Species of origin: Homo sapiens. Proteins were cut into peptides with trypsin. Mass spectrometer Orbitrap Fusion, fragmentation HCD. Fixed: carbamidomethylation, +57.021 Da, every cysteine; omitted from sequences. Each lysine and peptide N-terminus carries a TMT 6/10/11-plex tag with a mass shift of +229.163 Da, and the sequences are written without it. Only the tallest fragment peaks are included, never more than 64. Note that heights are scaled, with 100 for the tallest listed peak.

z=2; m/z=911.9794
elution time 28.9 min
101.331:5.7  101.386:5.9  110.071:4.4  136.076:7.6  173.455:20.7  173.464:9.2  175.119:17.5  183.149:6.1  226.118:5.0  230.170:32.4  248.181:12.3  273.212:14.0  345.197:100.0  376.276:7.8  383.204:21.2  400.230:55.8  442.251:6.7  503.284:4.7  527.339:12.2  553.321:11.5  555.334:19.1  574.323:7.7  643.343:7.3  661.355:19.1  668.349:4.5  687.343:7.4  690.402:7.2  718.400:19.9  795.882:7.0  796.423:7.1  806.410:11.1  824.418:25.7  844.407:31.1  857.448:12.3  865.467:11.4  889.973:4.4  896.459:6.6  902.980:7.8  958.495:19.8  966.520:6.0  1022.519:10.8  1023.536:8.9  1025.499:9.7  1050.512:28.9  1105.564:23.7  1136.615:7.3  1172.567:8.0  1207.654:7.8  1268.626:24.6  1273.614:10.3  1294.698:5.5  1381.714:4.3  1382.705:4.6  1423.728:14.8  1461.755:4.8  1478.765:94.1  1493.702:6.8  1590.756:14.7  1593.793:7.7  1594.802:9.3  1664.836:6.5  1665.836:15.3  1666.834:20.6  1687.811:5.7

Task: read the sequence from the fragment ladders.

Taking the precursor at m/z 911.9794 with its charge of 2+, we get a neutral mass of 1821.944 Da.

In the y series, reading runs from the C-terminus and begins at water plus a proton (19.018):
y1 175.119: +156.101 = R
y 400.230: +225.111 = a gap (could be P + Q, in either order)
y 687.343: +287.113 = a gap (could be T + W, in either order)
y 857.448: +170.105 = a gap (could be A + V, or G + L/I, in either order)
y 958.495: +101.047 = T
y 1105.564: +147.069 = F
y 1268.626: +163.062 = Y
y 1381.714: +113.088 = L/I
y 1478.765: +97.051 = P
The last y ion falls 344.19 short of MH+, which corresponds to D with the terminal +229.16

Series: b; read from: N-terminus; start: a proton (1.007):
b1 345.197: +344.190 = D with the terminal +229.16
b2 442.251: +97.054 = P
b3 555.334: +113.083 = L/I
b4 718.400: +163.066 = Y
b5 865.467: +147.067 = F
b6 966.520: +101.053 = T
b7 1023.536: +57.016 = G
b8 1136.615: +113.079 = L/I
b9 1207.654: +71.039 = A
b10 1294.698: +87.044 = S
b11 1423.728: +129.030 = E

So far the sequence reads DPLYFTGLASE[225.111 Da]R, with masses in place of the unread parts. Mass does not tell L from I, so L stands for either.

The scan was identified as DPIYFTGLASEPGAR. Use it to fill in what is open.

- PGA: calculated 225.111, observed 225.111
Its calculated mass is 1821.946 Da, and the precursor gives 1821.944.

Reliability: almost certain
Interpreted peaks: 175.119 y1 +R, 400.230 y4 +PGA, 687.343 y7 +ASE, 857.448 y9 +GL, 958.495 y10 +T, 1105.564 y11 +F, 1268.626 y12 +Y, 1381.714 y13 +I, 1478.765 y14 +P, 345.197 b1 +D, 442.251 b2 +P, 555.334 b3 +I, 718.400 b4 +Y, 865.467 b5 +F, 966.520 b6 +T, 1023.536 b7 +G, 1136.615 b8 +L, 1207.654 b9 +A, 1294.698 b10 +S, 1423.728 b11 +E, 383.204 y4-NH3, 527.339 a3, 690.402 a4, 902.980 precursor-H2O²⁺, 226.118 PGA internal, 136.076 Imm-Y, 230.170 cleaved tag, 1382.705 y13 13C